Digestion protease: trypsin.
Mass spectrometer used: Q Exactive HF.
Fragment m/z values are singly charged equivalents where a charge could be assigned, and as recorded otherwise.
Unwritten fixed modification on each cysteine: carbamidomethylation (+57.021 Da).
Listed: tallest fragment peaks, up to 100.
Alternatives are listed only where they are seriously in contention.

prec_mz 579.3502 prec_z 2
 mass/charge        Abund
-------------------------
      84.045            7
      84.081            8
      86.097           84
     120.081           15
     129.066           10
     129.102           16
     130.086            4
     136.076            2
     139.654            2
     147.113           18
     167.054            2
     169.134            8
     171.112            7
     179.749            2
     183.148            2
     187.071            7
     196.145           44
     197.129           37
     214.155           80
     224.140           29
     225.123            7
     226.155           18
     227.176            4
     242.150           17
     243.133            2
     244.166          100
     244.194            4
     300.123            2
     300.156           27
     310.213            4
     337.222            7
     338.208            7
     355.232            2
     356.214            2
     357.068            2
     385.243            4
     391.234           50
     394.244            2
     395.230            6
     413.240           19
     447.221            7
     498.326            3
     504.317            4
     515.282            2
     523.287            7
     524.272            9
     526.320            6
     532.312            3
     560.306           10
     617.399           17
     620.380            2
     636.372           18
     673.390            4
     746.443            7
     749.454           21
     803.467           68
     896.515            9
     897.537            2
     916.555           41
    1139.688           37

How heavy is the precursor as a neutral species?
1156.686 Da, calculated as (m/z − 1.00728) × 2.

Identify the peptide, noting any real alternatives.
QIIGELIFPK [99%]

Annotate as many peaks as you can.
{"immonium E-H2O": 84.045, "immonium K-NH3": 84.081, "immonium L/I": 86.097, "immonium F": 120.081, "y1-H2O": 129.102, "y1-NH3": 130.086, "y1": 147.113, "internal-IG": 171.112, "internal-GE": 187.071, "a2": 214.155, "b2-H2O": 224.140, "b2-NH3": 225.123, "y2-H2O": 226.155, "internal-II": 227.176, "b2": 242.150, "internal-EL": 243.133, "y2": 244.166, "internal-IGE": 300.156, "b3-H2O": 337.222, "b3-NH3": 338.208, "b3": 355.232, "y3": 391.234, "b4-H2O": 394.244, "b4-NH3": 395.230, "internal-IIGE": 413.240, "y4": 504.317, "b5-H2O": 523.287, "b5-NH3": 524.272, "y5": 617.399, "b6-H2O": 636.372, "y6": 746.443, "b7-H2O": 749.454, "y7": 803.467, "y8": 916.555}

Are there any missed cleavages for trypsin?
No, none.